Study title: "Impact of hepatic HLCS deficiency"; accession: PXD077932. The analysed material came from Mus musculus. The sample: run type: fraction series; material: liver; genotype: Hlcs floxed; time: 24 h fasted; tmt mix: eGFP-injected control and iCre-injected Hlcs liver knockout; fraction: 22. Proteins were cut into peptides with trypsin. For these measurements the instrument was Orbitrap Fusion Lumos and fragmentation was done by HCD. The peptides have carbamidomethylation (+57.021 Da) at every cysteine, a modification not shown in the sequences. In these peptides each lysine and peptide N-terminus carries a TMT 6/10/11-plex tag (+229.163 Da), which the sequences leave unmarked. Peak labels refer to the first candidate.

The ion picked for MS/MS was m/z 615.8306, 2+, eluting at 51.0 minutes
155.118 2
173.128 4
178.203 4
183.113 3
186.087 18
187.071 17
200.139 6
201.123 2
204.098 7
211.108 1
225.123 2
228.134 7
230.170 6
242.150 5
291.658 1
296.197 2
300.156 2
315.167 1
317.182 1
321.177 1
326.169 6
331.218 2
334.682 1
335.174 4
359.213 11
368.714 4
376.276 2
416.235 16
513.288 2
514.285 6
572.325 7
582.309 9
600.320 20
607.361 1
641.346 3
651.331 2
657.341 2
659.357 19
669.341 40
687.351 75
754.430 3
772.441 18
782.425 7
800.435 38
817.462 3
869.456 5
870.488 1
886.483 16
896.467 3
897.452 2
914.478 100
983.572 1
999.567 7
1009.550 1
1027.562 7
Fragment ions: 173.128 is int SL-CO, 183.113 is int SL-H2O, 186.087 is y2-H2O, 187.071 is y2-NH3, 200.139 is int LN-CO, 201.123 is int SL, 204.098 is y2, 228.134 is int LN, 230.170 is whole tag, 242.150 is int LQ, 300.156 is y3-NH3, 315.167 is int SLN, 317.182 is y3, 331.218 is a1, 359.213 is b1, 416.235 is b2, 513.288 is b3, 572.325 is a4, 582.309 is b4-H2O, 600.320 is b4, 659.357 is a5, 669.341 is b5-H2O, 687.351 is b5, 772.441 is a6, 782.425 is b6-H2O, 800.435 is b6, 886.483 is a7, 896.467 is b7-H2O, 897.452 is b7-NH3, 914.478 is b7, 999.567 is a8, 1009.550 is b8-H2O, 1027.562 is b8
Ranking: {"EGPSSLNLQG": 0.99}
Modified residues: only the fixed ones
Monoisotopic mass: 1229.6455 Da
Error: +1.0 ppm
Explained intensity: 89%
Backbone bonds with an ion: 8 of 9
From protein: Clustered mitochondria protein homolog (Cluh, Q5SW19)
Neutral mass: 1229.647 Da